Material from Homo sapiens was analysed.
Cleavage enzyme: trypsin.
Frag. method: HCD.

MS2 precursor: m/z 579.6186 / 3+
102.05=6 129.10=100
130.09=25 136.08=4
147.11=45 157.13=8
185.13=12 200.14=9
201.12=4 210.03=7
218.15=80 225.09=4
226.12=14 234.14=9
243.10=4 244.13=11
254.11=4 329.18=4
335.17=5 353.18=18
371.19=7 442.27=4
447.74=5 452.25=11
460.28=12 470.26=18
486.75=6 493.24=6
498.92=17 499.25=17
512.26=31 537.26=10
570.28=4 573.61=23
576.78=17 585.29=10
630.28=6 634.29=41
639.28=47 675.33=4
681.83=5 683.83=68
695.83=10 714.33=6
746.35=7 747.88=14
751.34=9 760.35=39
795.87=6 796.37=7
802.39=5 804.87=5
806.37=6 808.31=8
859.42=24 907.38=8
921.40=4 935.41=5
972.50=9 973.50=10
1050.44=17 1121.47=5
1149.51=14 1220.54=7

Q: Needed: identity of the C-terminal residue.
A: Lysine, i.e. K.

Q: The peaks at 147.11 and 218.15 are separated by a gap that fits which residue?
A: gap=71.04; residue=alanine (A); residue mass=71.04

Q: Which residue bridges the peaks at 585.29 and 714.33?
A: They sit 129.04 apart, and that matches glutamate (E) (residue mass 129.04).

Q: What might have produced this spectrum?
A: [+43.0058]-VEVVDEERYDIEAK
Conf.: very strong
Other candidates: none

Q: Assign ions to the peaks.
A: 102.05 immonium E, 129.10 y1-H2O, 130.09 y1-NH3, 136.08 immonium Y, 147.11 y1, 200.14 y2-H2O, 201.12 y2-NH3, 218.15 y2, 244.13 a2, 254.11 b2-H2O, 329.18 y3-H2O, 353.18 b3-H2O, 371.19 b3, 442.27 y4-H2O, 447.74 y7++, 452.25 b4-H2O, 460.28 y4, 470.26 b4, 512.26 y8++, 573.61 prec-H2O+++, 576.78 y9++, 585.29 b5, 630.28 b10-H2O++, 634.29 y10++, 639.28 b10++, 683.83 y11++, 695.83 b11++, 714.33 b6, 751.34 b12-H2O++, 760.35 b12++, 795.87 b13++, 796.37 b13++ isotope

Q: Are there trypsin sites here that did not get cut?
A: Uncut after R8; total 1.

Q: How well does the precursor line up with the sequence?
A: The theoretical m/z is 579.6161, which gives an error of +4.3 ppm.

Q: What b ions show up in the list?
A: b3, b4, b5, b6, b10, b11, b12 and b13.

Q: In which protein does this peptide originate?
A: Troponin I, slow skeletal muscle (TNNI1, P19237), residues 73 to 86.